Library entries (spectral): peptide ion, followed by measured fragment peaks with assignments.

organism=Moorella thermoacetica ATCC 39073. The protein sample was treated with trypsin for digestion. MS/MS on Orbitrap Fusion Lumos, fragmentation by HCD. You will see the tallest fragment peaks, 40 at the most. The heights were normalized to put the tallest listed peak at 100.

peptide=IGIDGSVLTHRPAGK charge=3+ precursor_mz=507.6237
110.0716 | 24 Imm-H; 129.1025 | 26 y1-18; 136.0760 | 25; 143.1181 | 29 a2; 147.1131 | 18 y1;
171.1129 | 23 b2; 175.1194 | 35; 178.2488 | 16; 183.1495 | 19; 185.1651 | 32;
199.1806 | 35; 251.1513 | 16; 260.1974 | 16; 392.7191 | 27; 432.2551 | 23;
453.2101 | 15; 476.7363 | 20; 477.2333 | 32; 498.7541 | 25; 517.7576 | 23;
545.3437 | 19; 561.8215 | 37 y11^2; 590.3190 | 17; 610.3334 | 21 y12-18^2; 619.3370 | 100 y12^2;
646.8614 | 35; 647.3452 | 16; 661.3052 | 34; 665.3870 | 23 y6; 674.3849 | 26;
675.8773 | 17 y13^2; 704.3898 | 61 y14^2; 760.3145 | 22; 766.4335 | 48 y7; 785.3961 | 18;
802.4428 | 56; 824.3643 | 47; 873.3991 | 16; 879.5157 | 39 y8; 1237.6588 | 17 y12
Probability correct: 99%